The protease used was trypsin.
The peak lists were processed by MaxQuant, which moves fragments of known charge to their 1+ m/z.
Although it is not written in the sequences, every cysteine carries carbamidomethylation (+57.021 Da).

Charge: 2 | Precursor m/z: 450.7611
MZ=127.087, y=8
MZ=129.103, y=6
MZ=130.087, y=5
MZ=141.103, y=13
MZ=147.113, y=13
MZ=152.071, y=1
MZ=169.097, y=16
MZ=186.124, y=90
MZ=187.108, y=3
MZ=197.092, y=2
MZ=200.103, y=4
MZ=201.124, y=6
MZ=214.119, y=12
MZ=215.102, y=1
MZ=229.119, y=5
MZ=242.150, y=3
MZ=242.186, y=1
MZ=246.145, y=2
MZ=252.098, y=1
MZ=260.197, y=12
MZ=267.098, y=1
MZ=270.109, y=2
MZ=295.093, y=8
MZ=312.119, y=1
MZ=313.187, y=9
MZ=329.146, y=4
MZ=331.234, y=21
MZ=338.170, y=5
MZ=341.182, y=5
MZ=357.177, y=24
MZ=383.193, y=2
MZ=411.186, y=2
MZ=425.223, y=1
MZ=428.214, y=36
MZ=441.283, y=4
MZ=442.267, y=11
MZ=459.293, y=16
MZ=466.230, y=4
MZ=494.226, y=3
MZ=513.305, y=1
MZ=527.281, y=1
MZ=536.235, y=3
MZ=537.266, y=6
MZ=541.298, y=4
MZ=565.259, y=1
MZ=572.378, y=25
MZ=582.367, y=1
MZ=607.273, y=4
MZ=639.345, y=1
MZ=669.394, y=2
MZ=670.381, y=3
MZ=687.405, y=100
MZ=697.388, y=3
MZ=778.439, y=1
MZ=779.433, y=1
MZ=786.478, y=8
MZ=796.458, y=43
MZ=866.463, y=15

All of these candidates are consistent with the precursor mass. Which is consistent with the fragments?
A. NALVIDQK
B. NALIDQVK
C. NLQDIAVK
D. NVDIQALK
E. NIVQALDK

Candidate D.

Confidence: near certain, 99%
Assigned peaks:
- 129.103: y1-H2O
- 130.087: y1-NH3
- 147.113: y1
- 186.124: a2
- 187.108: int VD-CO
- 197.092: b2-NH3
- 200.103: int QA
- 201.124: int DI-CO
- 214.119: b2
- 215.102: int VD
- 229.119: int DI
- 242.150: int IQ
- 242.186: y2-H2O
- 260.197: y2
- 312.119: b3-NH3
- 313.187: int IQA
- 329.146: b3
- 331.234: y3
- 357.177: int DIQ
- 428.214: int DIQA
- 441.283: y4-H2O
- 442.267: y4-NH3
- 459.293: y4
- 572.378: y5
- 669.394: y6-H2O
- 670.381: y6-NH3
- 687.405: y6
- 786.478: y7